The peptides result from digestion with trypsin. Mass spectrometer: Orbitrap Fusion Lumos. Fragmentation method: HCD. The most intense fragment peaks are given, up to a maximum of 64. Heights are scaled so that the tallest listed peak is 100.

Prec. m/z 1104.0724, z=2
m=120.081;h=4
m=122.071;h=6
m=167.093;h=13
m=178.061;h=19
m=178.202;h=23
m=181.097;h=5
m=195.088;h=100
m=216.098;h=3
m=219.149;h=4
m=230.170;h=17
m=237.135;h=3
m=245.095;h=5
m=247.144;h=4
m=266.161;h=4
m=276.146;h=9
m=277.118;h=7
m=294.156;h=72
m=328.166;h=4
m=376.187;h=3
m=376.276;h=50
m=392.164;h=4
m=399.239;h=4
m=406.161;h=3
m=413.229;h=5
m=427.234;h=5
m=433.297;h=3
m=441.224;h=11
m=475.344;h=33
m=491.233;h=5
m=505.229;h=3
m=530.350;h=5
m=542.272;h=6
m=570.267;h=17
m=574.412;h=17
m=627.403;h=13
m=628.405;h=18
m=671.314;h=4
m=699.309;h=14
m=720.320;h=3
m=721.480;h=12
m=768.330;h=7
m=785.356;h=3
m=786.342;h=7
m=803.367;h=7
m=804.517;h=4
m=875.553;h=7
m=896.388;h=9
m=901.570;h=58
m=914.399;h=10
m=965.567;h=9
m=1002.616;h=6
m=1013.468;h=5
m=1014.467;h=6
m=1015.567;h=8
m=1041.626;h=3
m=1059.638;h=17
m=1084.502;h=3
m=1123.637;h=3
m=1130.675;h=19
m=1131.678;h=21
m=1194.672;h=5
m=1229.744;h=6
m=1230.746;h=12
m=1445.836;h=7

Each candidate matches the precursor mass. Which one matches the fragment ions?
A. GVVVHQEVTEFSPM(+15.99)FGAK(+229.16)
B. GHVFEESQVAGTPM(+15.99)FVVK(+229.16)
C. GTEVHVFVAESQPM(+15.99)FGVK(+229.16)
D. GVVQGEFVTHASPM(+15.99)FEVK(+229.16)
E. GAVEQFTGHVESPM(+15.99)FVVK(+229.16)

(B)
Matches (b and y ions) = 1 for A, 16 for B, 2 for C, 2 for D and 5 for E.

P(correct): 98%
Marked peaks:
- imm. F, 120.081
- a2+, 167.093
- b2+, 195.088
- int SQ, 216.098
- int VF-CO, 219.149
- intact tag, 230.170
- int HV, 237.135
- int PM(+15.99), 245.095
- int VF, 247.144
- a3+, 266.161
- b3-H2O+, 276.146
- int FE, 277.118
- b3+, 294.156
- int VFE, 376.187
- y1+, 376.276
- int PM(+15.99)F, 392.164
- int FEE, 406.161
- a4+, 413.229
- b4+, 441.224
- y2+, 475.344
- int PM(+15.99)FV, 491.233
- int VFEE, 505.229
- a5+, 542.272
- b5+, 570.267
- y3+, 574.412
- a6+, 671.314
- b6+, 699.309
- y4+, 721.480
- b7-H2O+, 768.330
- b7+, 786.342
- y5-CH4SO+, 804.517
- b8-H2O+, 896.388
- y6-CH4SO+, 901.570
- b8+, 914.399
- y6+, 965.567
- y7-CH4SO+, 1002.616
- b9+, 1013.468
- b9+ isotope, 1014.467
- y8-CH4SO+, 1059.638
- b10+, 1084.502
- y8+, 1123.637
- y9-CH4SO+, 1130.675
- y9-CH4SO+ isotope, 1131.678
- y9+, 1194.672
- y10-CH4SO+, 1229.744